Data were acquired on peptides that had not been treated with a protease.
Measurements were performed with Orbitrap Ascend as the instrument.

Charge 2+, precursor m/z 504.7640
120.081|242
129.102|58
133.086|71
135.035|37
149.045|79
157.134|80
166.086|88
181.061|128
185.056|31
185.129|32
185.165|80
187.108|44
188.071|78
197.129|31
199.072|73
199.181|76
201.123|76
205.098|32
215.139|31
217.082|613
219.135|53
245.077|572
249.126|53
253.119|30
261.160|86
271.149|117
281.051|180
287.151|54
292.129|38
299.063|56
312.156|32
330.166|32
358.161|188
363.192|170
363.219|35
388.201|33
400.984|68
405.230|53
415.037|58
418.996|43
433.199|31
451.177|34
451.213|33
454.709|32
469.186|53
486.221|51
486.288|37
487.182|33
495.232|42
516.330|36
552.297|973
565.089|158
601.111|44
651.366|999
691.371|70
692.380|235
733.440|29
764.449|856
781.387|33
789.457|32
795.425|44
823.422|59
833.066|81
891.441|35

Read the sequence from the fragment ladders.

Precursor m/z = 504.7640, charge = 2+, neutral mass = 1007.513 Da.

Start at 19.018 (water plus a proton) and follow the y series from the C-terminus:
y2 249.126: +230.108 = a gap that may be E + T, or M + V (this step gives no order)
y3 405.230: +156.104 = R
y4 552.297: +147.067 = F
y5 651.366: +99.069 = V
y6 764.449: +113.083 = L/I
The whole peptide (MH+) lies 244.07 above the last y ion, matching a gap that may be D + E, or M(+15.99) + P (this step gives no order)

b ladder as read from the N-terminus, with a proton (1.007) as the base:
b2 245.077: +244.070 = a gap that may be D + E, or M(+15.99) + P (this step gives no order)
b3 358.161: +113.084 = L/I
b 891.441: +533.280 = a gap that this step does not resolve
Between the last b ion and the whole peptide (MH+ - H2O): 99.07 = V

Between the cleavages of b 891.441 and y 249.126, by the precursor mass: 131.04 = M

So far the sequence reads <gap 244.070>LVFRMV, with masses in place of the unread parts. L stands for leucine or isoleucine, which have the same mass.

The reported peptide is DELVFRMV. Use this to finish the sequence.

244.070 Da is DE, whose residues add up to 244.070.
Whole peptide: calculated 1007.511 Da, measured 1007.513.

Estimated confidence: 0.99
Fragment ions:
120.081,Imm-F
217.082,a2
245.077,b2
249.126,y2
330.166,a3
358.161,b3
388.201,y3-NH3
405.230,y3
516.330,internal LVFR
552.297,y4
651.366,y5
764.449,y6
891.441,b7